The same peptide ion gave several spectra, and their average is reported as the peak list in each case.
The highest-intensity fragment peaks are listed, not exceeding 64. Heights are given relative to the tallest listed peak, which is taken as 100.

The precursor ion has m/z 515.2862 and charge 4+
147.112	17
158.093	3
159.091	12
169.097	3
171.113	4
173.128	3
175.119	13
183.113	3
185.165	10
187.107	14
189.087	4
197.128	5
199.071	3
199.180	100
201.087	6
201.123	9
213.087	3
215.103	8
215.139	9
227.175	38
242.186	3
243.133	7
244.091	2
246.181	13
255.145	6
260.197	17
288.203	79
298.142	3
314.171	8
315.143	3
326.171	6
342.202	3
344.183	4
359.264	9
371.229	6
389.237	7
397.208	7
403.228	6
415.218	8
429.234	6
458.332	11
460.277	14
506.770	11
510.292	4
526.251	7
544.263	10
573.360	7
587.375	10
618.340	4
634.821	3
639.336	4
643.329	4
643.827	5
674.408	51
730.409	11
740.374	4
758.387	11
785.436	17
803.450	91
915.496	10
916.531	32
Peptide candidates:
1. AGWKDTVKVEGNVSEVLVK	0.99
PTMs: none | Chemical formula: C92H152N24O29 | Calculated mass: 2057.1157 Da | Bonds covered: 9 of 18 | Protein's organism: Escherichia coli
Fragment assignments:
y6: 674.41
y1: 147.11
y2: 246.18
immonium W: 159.09
b7: 758.39
y4: 458.33
y5: 587.38
y3: 359.26
b12^2 iso1: 643.83
b7-H2O: 740.37
b12^2: 643.33
b3: 315.14
b12-NH3^2: 634.82

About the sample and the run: Taxonomy: Escherichia coli. Peptide fragmentation: HCD.